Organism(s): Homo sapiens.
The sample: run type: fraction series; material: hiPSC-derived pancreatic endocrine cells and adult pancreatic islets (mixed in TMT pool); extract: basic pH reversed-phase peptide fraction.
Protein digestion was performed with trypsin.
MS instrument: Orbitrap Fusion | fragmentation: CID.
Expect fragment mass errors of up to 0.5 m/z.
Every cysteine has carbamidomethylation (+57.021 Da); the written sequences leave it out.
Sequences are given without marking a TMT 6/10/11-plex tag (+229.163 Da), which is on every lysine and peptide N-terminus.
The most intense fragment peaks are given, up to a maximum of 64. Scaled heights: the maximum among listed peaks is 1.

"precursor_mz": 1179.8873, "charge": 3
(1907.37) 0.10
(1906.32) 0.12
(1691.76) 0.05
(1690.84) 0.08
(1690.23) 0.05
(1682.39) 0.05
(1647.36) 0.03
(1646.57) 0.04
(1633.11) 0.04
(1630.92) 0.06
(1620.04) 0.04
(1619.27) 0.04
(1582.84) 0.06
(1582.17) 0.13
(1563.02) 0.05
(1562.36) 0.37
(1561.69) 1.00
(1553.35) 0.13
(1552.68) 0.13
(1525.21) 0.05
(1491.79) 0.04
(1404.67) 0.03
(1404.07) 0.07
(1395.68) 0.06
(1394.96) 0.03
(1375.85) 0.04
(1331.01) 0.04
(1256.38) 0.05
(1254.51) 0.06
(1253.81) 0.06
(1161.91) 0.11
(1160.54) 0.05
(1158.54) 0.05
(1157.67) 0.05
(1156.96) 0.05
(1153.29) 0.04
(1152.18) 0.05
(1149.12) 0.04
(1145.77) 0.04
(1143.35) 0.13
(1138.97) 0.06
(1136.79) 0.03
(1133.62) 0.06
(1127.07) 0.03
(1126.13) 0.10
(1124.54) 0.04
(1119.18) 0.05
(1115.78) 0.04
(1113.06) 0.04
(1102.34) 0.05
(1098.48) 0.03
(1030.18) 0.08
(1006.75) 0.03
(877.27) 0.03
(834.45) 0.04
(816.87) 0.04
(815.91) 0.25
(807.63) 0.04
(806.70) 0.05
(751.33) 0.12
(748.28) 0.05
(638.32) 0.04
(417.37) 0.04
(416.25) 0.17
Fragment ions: no ion series assigned
Putative IDs: no confident match